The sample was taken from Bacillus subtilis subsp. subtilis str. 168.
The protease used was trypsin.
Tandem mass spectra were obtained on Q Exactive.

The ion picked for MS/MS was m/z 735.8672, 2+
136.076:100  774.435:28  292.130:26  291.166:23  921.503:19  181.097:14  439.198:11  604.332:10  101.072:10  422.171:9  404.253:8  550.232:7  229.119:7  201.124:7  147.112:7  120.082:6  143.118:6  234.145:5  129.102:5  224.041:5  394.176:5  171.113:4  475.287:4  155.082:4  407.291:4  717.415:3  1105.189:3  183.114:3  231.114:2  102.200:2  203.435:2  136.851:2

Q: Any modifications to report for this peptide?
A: Yes, as follows: cyclisation to pyroglutamate on the N-terminus.

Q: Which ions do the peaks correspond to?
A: 147.11 -> y1 +K | 234.15 -> y2 +S | 291.17 -> y3 +G | 404.25 -> y4 +I | 475.29 -> y5 +A | 604.33 -> y6 +E | 717.42 -> y7 +I | 774.44 -> y8 +G | 921.50 -> y9 +F | 422.17 -> b3 +(pyro)-QFY | 550.23 -> b4 +Q | 129.10 -> y1-H2O | 231.11 -> a2 | 394.18 -> a3 | 143.12 -> internal GI-CO | 171.11 -> internal GI | 292.13 -> internal YQ | 439.20 -> internal FYQ | 101.07 -> immonium Q | 120.08 -> immonium F | 136.08 -> immonium Y

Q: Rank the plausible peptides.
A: (pyro)-QFYQFGIEAIGSK
Reliability: 99%

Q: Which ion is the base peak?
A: mz=136.076; ion=immonium Y; description=the immonium ion of tyrosine

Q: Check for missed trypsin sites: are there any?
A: None.

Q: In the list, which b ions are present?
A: b3 and b4.